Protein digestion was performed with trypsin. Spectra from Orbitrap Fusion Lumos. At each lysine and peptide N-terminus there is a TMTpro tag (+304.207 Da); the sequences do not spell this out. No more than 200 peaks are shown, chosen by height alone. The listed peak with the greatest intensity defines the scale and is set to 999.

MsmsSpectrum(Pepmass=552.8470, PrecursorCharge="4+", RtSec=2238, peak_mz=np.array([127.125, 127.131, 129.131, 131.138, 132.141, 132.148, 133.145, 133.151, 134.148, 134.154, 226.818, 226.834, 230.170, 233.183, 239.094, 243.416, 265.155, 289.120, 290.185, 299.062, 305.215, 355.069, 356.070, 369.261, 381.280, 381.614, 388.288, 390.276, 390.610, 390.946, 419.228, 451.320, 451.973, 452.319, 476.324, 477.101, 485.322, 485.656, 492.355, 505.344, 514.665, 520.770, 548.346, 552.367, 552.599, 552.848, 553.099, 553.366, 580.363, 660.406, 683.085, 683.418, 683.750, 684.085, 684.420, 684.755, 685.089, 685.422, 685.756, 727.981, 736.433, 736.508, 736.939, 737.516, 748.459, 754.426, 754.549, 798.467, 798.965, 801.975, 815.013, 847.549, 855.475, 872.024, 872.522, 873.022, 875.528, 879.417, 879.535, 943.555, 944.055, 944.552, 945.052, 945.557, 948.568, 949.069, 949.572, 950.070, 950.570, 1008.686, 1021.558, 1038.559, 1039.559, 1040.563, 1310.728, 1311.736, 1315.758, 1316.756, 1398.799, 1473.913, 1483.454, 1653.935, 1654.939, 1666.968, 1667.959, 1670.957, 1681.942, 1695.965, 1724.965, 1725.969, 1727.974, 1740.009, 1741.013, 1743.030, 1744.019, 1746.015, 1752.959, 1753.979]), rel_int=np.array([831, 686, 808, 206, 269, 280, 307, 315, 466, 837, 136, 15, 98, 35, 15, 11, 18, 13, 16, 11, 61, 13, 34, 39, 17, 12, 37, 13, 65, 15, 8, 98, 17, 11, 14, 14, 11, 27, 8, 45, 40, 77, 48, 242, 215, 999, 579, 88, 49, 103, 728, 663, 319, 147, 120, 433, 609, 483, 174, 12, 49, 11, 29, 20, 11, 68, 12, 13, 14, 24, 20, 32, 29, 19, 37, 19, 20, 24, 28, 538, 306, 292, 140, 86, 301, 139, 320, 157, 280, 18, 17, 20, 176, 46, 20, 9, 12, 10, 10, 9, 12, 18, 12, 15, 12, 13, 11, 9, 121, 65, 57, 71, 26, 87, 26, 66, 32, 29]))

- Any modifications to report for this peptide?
  The answer is no.

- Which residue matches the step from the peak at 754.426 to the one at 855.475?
  The residue matching the gap of 101.049 is threonine (T), residue mass 101.048.

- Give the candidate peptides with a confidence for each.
  KKPSTSSEK, confident, 99%

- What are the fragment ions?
  127.125 -> reporter; 127.131 -> reporter; 129.131 -> reporter; 131.138 -> reporter; 132.141 -> reporter; 132.148 -> reporter; 133.145 -> reporter; 133.151 -> reporter; 134.148 -> reporter; 134.154 -> reporter; 305.215 -> cleaved tag; 369.261 -> b(1)++; 390.610 -> b(2)+++; 390.946 -> b(2)+++ 13C; 451.320 -> y(1); 451.973 -> b(4)+++; 452.319 -> y(1) 13C; 485.656 -> b(5)+++; 514.665 -> b(6)+++; 548.346 -> prec-H2O++++; 552.848 -> prec++++; 553.099 -> prec++++ 13C; 580.363 -> y(2); 727.981 -> b(5)++; 736.433 -> y(8)++; 736.939 -> y(8)++ 13C; 737.516 -> b(1); 754.426 -> y(4); 815.013 -> b(7)++; 855.475 -> y(5); 879.535 -> b(8)++; 1021.558 -> y(7)-H2O; 1039.559 -> y(7); 1040.563 -> y(7) 13C

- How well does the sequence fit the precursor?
  The deviation from the calculated m/z of 552.8481 is -1.9 ppm.